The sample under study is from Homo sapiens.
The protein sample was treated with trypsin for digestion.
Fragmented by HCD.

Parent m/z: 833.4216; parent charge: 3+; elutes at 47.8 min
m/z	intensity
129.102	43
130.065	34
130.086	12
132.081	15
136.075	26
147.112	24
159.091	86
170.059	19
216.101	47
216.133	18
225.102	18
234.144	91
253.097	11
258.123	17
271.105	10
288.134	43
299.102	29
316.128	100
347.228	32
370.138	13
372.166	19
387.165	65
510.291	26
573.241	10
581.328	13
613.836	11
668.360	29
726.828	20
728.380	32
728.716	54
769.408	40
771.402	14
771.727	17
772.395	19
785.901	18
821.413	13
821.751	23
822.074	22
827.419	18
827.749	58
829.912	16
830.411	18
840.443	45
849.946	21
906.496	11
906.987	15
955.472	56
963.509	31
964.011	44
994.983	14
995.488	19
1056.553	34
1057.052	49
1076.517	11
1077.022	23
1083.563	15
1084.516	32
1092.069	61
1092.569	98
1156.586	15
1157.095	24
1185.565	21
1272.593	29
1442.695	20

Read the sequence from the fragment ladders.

The precursor's neutral mass is 2497.243 Da, given m/z 833.4216 and charge 3+.

y ions in order from the C-terminus, measured from water plus a proton (19.018):
y1 147.112: +128.094 = K
y2 234.144: +87.032 = S
y3 347.228: +113.084 = L/I
y4 510.291: +163.063 = Y
y5 581.328: +71.037 = A
y6 668.360: +87.032 = S
y7 769.408: +101.048 = T
y8 840.443: +71.035 = A
y9 955.472: +115.029 = D
y10 1084.516: +129.044 = E
y11 1185.565: +101.049 = T
y12 1272.593: +87.028 = S
y14 1442.695: +170.102 = a gap that fits A + V, or G + L/I (order open)
Last y ion to MH+: 1055.56 = a gap (residues unknown)

b series, N-terminal end first, starting from the mass of a proton (1.007):
b2 316.128: +315.121 = a gap that fits E + W (order open)
b3 387.165: +71.037 = A
b4 573.241: +186.076 = W
b? 1056.553: +483.312 = a gap (residues unknown)

Reading, N- to C-terminus: [gap 315.121]AW[gap 483.312][gap 170.102]STEDATSAYLSK (unresolved stretches are given as masses). L stands for leucine or isoleucine, which have the same mass.

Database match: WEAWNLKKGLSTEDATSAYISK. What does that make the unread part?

The gap of 315.121 is WE, calculated 315.122.
The gap of 483.312 is NLKK, calculated 483.317.
The gap of 170.102 is GL, calculated 170.106.
Peptide mass: 2497.249 Da (calculated).

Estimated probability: 0.99
Fragment ions: y1 = 147.112 | y2 = 234.144 | y3 = 347.228 | y4 = 510.291 | y5 = 581.328 | y6 = 668.360 | y7 = 769.408 | y8 = 840.443 | y9 = 955.472 | y10 = 1084.516 | y11 = 1185.565 | y12 = 1272.593 | y14 = 1442.695 | y15 2+ = 785.901 | y16 2+ = 849.946 | y17 2+ = 906.496 | y18 2+ = 963.509 | y20 2+ = 1092.069 | y20 3+ = 728.380 | y21 2+ = 1156.586 | b2 = 316.128 | b3 = 387.165 | b4 = 573.241 | b8 = 1056.553 | b10 2+ = 613.836 | b13 2+ = 772.395 | b14 2+ = 829.912 | b18 2+ = 994.983 | b19 2+ = 1076.517 | y1-H2O = 129.102 | y1-NH3 = 130.086 | y2-H2O = 216.133 | y20-NH3 2+ = 1083.563 | a2 = 288.134 | precursor-H2O 3+ = 827.419 | precursor-NH3 3+ = 827.749 | int(AW) = 258.123 | int(AWN) = 372.166 | imm(Y) = 136.075 | imm(W) = 159.091 | y20 3+ 13C = 728.716 | b14 2+ 13C = 830.411 | y18 2+ 13C = 964.011 | b18 2+ 13C = 995.488 | b19 2+ 13C = 1077.022 | y20 2+ 13C = 1092.569 | y21 2+ 13C = 1157.095